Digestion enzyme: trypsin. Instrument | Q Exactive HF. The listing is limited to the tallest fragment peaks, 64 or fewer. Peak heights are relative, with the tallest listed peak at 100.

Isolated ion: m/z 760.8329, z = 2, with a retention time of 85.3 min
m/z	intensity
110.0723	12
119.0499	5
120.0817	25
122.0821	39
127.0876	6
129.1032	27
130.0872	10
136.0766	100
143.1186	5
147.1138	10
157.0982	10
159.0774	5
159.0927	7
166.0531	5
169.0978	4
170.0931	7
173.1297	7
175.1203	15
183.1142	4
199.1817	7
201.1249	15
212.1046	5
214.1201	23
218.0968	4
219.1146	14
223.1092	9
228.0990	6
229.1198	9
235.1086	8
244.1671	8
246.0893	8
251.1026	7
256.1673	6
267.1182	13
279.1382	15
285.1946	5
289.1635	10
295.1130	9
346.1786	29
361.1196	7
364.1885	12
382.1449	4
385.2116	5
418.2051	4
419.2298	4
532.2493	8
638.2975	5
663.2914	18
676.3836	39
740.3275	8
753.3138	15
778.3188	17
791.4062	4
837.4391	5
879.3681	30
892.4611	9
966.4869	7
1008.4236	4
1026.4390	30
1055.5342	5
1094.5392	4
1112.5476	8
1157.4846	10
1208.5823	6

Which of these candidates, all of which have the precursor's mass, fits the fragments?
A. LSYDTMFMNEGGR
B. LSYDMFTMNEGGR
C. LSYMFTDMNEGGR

Answer C: LSYMFTDMNEGGR. b and y ions matched: 8 for A, 8 for B and 11 for C.

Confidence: secure, 99%
Peak annotations: 136.0766 [imm(Y)], 879.3681 [y8], 1026.4390 [y9], 346.1786 [b3-H2O], 120.0817 [imm(F)], 663.2914 [y6], 778.3188 [y7], 201.1249 [b2], 175.1203 [y1], 267.1182 [internal-YM-CO], 364.1885 [b3], 289.1635 [y3], 1157.4846 [y10], 223.1092 [internal-SY-CO], 295.1130 [internal-YM], 532.2493 [y5], 361.1196 [internal-DMN], 251.1026 [internal-SY], 173.1297 [a2], 418.2051 [y4], 1008.4236 [y9-H2O], 183.1142 [b2-H2O], 382.1449 [internal-SYM]